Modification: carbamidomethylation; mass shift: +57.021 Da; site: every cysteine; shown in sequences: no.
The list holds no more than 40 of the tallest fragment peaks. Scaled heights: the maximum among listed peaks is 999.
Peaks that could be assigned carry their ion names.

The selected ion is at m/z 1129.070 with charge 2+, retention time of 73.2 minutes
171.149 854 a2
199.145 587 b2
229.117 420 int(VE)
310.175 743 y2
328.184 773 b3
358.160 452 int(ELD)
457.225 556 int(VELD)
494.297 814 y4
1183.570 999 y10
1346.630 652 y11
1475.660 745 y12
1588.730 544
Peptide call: VVELDLLEYGNQFQDALYK
Estimated confidence: fairly confident
Close rivals: n/a
Formula: C104H157N23O33; Calculated monoisotopic mass: 2256.1314 Da; Explained intensity: 93%; Cleavages seen: 7 of 18; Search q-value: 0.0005; Protein match: Glutaredoxin-2, mitochondrial (GLRX2, Q9NS18); Location: 96-114; Species: Homo sapiens

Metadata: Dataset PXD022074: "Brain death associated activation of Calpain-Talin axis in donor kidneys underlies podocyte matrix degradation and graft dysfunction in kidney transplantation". organism=Homo sapiens. Conditions of this sample: run type: fraction series; material: kidney cortex biopsy, pooled; fraction: gel slice 22. The sample was digested using trypsin. Acquired on Q Exactive HF.